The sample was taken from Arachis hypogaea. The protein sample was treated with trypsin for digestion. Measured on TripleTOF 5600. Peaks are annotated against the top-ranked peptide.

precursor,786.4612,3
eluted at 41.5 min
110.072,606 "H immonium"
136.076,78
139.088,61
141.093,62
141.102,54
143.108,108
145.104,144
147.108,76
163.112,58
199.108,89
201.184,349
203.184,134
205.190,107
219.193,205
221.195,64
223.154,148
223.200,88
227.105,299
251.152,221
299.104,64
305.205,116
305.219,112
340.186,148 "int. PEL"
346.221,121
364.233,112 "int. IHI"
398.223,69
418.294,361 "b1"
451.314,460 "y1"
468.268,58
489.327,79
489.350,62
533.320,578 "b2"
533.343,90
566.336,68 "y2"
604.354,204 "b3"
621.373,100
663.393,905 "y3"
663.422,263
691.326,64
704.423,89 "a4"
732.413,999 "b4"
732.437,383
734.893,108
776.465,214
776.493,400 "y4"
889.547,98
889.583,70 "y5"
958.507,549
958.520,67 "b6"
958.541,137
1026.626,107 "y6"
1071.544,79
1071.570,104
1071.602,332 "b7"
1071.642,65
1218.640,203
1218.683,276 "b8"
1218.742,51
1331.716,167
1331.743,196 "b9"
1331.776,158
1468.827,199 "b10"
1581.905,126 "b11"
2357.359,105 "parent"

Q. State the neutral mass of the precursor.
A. 2356.362 Da = 3 × (m/z − 1.00728).

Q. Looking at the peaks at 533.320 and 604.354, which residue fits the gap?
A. Between the peaks lies a gap of 71.034, matching alanine (A), for which the residue mass is 71.037.

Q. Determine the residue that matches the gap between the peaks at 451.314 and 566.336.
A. The observed gap, 115.022, agrees with the residue mass of aspartate (D), 115.027.

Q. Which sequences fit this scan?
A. {"[iTRAQ8plex]-LDAQPELFIHIIPDK[iTRAQ8plex]": "confident, 99%"}